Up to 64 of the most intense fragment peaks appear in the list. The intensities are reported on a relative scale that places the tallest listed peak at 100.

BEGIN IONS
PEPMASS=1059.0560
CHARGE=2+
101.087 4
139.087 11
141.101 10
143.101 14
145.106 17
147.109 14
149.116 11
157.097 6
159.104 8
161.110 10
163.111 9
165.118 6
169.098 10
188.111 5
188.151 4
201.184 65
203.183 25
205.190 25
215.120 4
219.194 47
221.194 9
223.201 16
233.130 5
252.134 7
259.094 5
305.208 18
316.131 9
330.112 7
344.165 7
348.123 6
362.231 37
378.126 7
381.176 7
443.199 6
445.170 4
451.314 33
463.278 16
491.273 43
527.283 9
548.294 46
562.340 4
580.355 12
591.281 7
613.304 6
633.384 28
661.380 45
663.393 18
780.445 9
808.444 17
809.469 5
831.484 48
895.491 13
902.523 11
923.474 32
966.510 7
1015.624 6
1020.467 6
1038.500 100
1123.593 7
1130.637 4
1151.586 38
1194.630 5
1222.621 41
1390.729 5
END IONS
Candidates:
1) [iTRAQ8plex]-GEGLFDDLAPAM[Oxidation]EK[iTRAQ8plex]: near certain
PTMs: an iTRAQ 8-plex tag on the N-terminus, oxidation on M12 and an iTRAQ 8-plex tag on K14 | Elemental formula: C79[13C]14H149N21[15N]2O30S | Calculated monoisotopic mass: 2116.0972 Da | Backbone bonds with an ion: 12 of 13 | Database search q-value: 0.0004
Assigned peaks: {"b7+": 1038.500, "y5-CH4SO+": 831.484, "b3+": 548.294, "b4+": 661.380, "b2+": 491.273, "b9+": 1222.621, "b8+": 1151.586, "b1+": 362.231, "y1+": 451.314, "b6+": 923.474, "a4+": 633.384, "y3-CH4SO+": 663.393, "b5+": 808.444, "a2+": 463.278, "y5+": 895.491, "y2+": 580.355, "y6-CH4SO+": 902.523, "internal AP": 169.098, "internal AP-CO": 141.101, "internal PAM[Oxidation]": 316.131, "internal AM[Oxidation]E-H2O": 330.112, "a8+": 1123.593, "internal FDD": 378.126, "y6+": 966.510, "internal AM[Oxidation]E": 348.123, "b11+": 1390.729, "y8+": 1194.630, "internal PAM[Oxidation]E": 445.170, "y8-CH4SO+": 1130.637, "y2-H2O+": 562.340}

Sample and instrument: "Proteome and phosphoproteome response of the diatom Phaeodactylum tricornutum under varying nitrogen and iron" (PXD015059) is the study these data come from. Material from Phaeodactylum tricornutum was analysed. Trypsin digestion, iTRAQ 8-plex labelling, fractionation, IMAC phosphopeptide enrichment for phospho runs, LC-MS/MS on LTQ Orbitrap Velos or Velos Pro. Recorded for this sample: material: cells. Proteolytic enzyme: trypsin. Analysis was carried out on LTQ Orbitrap Velos.